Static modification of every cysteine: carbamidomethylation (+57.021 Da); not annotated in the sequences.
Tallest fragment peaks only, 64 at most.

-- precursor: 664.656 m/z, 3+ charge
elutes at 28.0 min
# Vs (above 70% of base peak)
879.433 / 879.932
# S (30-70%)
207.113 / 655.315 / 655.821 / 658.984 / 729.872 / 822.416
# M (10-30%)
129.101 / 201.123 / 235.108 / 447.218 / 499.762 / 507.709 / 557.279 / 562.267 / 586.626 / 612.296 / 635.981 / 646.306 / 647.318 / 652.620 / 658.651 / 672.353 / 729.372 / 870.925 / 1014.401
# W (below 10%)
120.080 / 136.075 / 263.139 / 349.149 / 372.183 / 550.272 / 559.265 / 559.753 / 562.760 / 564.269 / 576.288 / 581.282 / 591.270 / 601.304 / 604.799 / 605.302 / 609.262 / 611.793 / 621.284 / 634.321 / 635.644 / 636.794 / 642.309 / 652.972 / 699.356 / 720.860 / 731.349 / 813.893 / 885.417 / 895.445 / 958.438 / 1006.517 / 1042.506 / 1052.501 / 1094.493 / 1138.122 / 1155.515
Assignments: 120.080: imm. F, 207.113: a2, 235.108: b2, 349.149: b3, 447.218: y8^2, 550.272: b9^2, 586.626: y15^3, 635.644: y16^3, 635.981: y16^3 isotope, 647.318: b11^2, 658.651: prec-H2O^3, 658.984: prec-NH3^3, 672.353: y12^2, 699.356: y6, 720.860: y13-NH3^2, 729.372: y13^2, 729.872: y13^2 isotope, 813.893: y14-NH3^2, 822.416: y14^2, 870.925: y15-NH3^2, 879.433: y15^2, 879.932: y15^2 isotope, 1006.517: y9
Candidate: SFNWNSHLIGHQRTHTG
Estimated probability: 0.90
Lower-ranked matches: none found
PTMs: none | Share of listed intensity explained: 59% | Order not shown by the fragments: S6-L8, G10-H11, Q12-G17

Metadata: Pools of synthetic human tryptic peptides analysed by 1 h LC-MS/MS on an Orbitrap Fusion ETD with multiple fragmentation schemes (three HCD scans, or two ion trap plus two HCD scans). Conditions of this sample: run type: standard. The technique used to fragment the peptides was HCD. No biological sample was used; the peptides were synthesised.